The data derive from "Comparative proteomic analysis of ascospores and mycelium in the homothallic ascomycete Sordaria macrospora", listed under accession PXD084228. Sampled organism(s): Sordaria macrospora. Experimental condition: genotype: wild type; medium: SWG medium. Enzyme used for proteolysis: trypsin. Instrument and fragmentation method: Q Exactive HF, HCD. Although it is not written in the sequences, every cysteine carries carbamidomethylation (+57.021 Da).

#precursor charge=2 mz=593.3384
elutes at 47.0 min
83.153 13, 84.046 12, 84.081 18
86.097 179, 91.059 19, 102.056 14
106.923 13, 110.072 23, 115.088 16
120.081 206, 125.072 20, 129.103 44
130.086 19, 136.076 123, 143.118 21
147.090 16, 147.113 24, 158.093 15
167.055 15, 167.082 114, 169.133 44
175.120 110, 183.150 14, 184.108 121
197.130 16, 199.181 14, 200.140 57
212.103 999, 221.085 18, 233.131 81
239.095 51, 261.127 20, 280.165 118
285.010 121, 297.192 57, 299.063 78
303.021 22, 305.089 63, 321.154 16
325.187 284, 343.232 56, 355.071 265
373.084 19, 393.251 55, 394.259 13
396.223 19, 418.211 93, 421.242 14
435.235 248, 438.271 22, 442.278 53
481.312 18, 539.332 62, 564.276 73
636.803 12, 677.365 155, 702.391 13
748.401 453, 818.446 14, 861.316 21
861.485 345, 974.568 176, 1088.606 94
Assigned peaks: 84.046 imm(E-H2O), 86.097 imm(L/I), 102.056 imm(E), 136.076 imm(Y), 158.093 y1-NH3, 175.120 y1, 184.108 a2, 212.103 b2, 297.192 a3, 321.154 y2-NH3, 325.187 b3, 418.211 y3-NH3, 421.242 b4-NH3, 435.235 y3, 438.271 b4, 564.276 y4, 677.365 y5, 748.401 y6, 861.485 y7, 974.568 y8, 1088.606 y9
Sequences that fit:
1) PNILALEPYR [near certain, 99%]
Theoretical neutral mass: 1184.6554 Da; Precursor error: +5.8 ppm; Intensity explained: 65%; Backbone bonds with an ion: 8 of 9; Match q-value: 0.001; Organism: Sordaria macrospora